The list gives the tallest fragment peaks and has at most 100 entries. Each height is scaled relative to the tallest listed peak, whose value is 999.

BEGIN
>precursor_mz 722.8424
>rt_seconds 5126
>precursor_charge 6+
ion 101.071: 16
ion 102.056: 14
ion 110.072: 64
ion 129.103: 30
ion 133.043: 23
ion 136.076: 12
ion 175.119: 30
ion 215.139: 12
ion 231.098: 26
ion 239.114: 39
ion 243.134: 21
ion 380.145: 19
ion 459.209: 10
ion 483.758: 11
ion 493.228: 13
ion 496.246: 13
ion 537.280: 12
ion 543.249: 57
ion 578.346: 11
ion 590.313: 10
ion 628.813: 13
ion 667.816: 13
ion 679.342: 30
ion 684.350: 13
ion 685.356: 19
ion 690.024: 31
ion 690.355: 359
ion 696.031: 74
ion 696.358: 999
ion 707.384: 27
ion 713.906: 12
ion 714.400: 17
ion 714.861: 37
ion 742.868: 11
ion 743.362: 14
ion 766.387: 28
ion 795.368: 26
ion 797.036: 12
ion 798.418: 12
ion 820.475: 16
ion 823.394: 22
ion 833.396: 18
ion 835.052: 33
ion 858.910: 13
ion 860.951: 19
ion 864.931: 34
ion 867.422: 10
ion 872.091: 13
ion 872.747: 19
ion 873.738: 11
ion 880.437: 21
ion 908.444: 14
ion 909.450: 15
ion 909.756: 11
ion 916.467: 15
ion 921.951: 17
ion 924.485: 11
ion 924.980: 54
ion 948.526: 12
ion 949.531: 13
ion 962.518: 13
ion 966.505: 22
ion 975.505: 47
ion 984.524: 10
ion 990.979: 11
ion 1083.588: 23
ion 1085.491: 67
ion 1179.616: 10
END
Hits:
#1 KILSAC[+57.0215]EKNPTDAC[+57.0215]QLNYDMHNPFDIC[+57.0215]AASYRPIYR (90%)
Formula: C187H287N53O58S4; Calculated monoisotopic mass: 4331.0020 Da; Precursor error: +2.0 ppm; Share of listed intensity explained: 14%; Observed mass: 4331.011 Da; Residues the ladder does not order: K1-D12, C14-Q15, Y18-H21, P23-F24, C27-Y35
Fragment ions: 101.071: imm(Q), 102.056: imm(E), 110.072: imm(H), 133.043: imm(C(cam)), 136.076: imm(Y), 175.119: y1, 628.813: y10++, 679.342: b12++, 685.356: y11++, 714.861: b13++, 742.868: y12++, 797.036: y19+++, 835.052: y20+++, 858.910: b15++, 864.931: y14++, 872.747: y21+++, 921.951: y15++
Likely interfering peptide: KPVVDC[+57.0215]VVSVPSFYTDAER (3+), giving 798.418: b7, 984.524: b9, 1083.588: b10, 1085.491: y9

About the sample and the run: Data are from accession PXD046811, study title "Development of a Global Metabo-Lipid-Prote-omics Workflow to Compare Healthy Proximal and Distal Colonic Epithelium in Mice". Taxonomy: Mus musculus. Conditions of this sample: genotype: wild type; health: healthy. Enzymatic digestion was performed using trypsin. Peptides were fragmented with HCD and the spectra were recorded on Q Exactive HF-X.